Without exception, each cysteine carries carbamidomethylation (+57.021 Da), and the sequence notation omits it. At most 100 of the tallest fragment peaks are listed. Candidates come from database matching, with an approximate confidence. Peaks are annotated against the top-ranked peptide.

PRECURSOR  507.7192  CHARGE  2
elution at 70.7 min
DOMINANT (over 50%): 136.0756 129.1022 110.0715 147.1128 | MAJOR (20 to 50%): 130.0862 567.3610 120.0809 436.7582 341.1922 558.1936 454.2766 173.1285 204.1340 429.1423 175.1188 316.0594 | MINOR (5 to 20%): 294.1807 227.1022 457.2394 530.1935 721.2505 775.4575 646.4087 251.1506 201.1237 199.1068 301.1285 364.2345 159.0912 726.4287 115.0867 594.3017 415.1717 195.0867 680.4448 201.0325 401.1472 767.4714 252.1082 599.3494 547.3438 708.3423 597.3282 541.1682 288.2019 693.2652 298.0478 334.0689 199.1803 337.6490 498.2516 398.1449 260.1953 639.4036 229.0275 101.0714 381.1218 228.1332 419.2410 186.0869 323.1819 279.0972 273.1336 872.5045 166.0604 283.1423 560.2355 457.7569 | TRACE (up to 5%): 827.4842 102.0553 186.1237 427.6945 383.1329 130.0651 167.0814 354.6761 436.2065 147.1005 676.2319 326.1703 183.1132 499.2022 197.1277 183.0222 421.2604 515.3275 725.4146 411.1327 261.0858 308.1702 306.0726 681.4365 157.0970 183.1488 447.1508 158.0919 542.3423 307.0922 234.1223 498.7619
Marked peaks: y(1) at 147.1128, y(2) at 294.1807, y(3) at 457.2394, y(4) at 594.3017, y(5) at 708.3423, y(5)(2+) at 354.6761, y(6)(2+) at 436.2065, b(2) at 307.0922, b(4) at 558.1936, b(5) at 721.2505, y(1)-18 at 129.1022, y(1)-17 at 130.0862, y(6)-17(2+) at 427.6945, b(4)-17 at 541.1682, a(2) at 279.0972, a(5) at 693.2652, precursor-17(2+) at 499.2022, int. YNH at 415.1717, immonium H at 110.0715, immonium F at 120.0809, immonium Y at 136.0756
Ranking:
- [Formyl]-DYNHYFK - fairly confident
Molecular formula: C48H59N11O14; Monoisotopic mass: 1013.4243 Da; Precursor error: -0.4 ppm; Matched intensity: 42%; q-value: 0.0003; From protein: Keratin, type I cytoskeletal 19 (Krt19, P19001); Position in protein: 129-135; Protein's organism: Mus musculus; Neutral mass: 1013.424 Da; Residues whose order the peaks leave open: none

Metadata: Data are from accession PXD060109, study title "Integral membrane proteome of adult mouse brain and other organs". Organism: Mus musculus. The peptides result from digestion with trypsin.